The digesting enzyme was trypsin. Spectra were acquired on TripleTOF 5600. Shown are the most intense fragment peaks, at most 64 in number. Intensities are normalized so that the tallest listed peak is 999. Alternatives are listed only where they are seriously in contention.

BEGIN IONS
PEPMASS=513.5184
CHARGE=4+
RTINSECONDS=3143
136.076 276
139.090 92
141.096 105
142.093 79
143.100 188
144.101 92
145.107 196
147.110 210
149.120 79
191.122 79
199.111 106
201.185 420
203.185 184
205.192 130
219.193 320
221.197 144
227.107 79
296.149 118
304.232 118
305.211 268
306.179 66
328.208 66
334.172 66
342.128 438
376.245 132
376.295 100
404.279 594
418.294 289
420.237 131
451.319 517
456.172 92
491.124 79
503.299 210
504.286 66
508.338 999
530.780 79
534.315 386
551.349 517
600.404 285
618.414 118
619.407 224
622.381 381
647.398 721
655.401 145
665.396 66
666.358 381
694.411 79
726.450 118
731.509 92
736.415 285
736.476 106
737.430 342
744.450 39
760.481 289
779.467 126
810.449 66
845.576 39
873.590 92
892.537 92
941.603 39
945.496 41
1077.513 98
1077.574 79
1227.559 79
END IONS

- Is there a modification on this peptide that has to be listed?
  Affirmative: an iTRAQ 8-plex tag on the N-terminus, methylthio (MMTS) blocking on C8 and an iTRAQ 8-plex tag on K13.

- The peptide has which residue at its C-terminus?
  Lysine [K].

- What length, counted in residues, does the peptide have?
  13 residues.

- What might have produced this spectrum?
  (itraq8)-VFANPEDC(mmts)VAFGK(itraq8) [very high, 99%]

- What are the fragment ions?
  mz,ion
451.319,y1+
508.338,y2+
655.401,y3+
328.208,y3++
726.450,y4+
404.279,b1+
551.349,b2+
622.381,b3+
736.415,b4+
945.496,b6-NH3+
342.128,int. PED
456.172,int. NPED
491.124,int. PEDC(mmts)
305.211,intact tag

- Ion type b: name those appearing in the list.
  b1, b2, b3 and b4.

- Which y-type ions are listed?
  y1, y2, y3 and y4.